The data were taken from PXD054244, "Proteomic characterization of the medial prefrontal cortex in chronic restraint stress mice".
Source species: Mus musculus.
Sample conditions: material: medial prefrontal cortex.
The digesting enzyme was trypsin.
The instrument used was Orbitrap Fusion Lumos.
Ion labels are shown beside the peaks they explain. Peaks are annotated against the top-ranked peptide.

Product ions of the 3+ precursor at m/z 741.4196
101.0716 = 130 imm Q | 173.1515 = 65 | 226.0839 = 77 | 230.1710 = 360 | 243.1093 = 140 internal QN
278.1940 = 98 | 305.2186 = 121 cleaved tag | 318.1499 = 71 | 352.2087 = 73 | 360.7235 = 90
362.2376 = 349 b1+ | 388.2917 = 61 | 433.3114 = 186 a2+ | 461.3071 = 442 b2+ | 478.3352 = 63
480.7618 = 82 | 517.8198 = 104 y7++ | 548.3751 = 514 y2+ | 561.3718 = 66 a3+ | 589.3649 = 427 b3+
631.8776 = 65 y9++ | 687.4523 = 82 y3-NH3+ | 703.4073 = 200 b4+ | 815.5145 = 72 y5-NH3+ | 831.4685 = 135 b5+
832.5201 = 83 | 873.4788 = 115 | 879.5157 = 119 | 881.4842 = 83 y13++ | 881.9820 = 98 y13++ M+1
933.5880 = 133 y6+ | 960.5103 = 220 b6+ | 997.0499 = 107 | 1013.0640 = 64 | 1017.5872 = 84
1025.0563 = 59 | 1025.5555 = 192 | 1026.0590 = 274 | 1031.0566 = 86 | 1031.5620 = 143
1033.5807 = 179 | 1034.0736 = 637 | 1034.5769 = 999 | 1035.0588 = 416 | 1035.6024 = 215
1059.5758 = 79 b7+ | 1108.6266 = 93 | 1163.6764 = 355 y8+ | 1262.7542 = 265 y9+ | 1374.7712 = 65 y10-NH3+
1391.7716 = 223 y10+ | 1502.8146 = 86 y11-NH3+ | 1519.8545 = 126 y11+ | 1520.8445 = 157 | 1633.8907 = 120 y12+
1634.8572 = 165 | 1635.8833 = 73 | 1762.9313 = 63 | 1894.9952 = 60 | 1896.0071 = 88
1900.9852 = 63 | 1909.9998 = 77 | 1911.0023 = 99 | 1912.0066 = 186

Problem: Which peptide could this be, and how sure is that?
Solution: [TMTpro]-GVQNQEVETTGARPK[TMTpro]
ID confidence: almost certain
Next best: none found

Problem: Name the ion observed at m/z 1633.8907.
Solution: The signal at m/z 1633.8907 corresponds to y12+, namely the last 12 residues (NQEVETTGARPK), charge 1+.

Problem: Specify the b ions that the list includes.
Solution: b1, b2, b3, b4, b5, b6 and b7.

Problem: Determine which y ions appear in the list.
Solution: y2, y6, y7, y8, y9, y10, y11, y12 and y13.

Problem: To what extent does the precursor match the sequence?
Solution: The theoretical value, m/z 741.4177, yields a relative error of +2.6 ppm.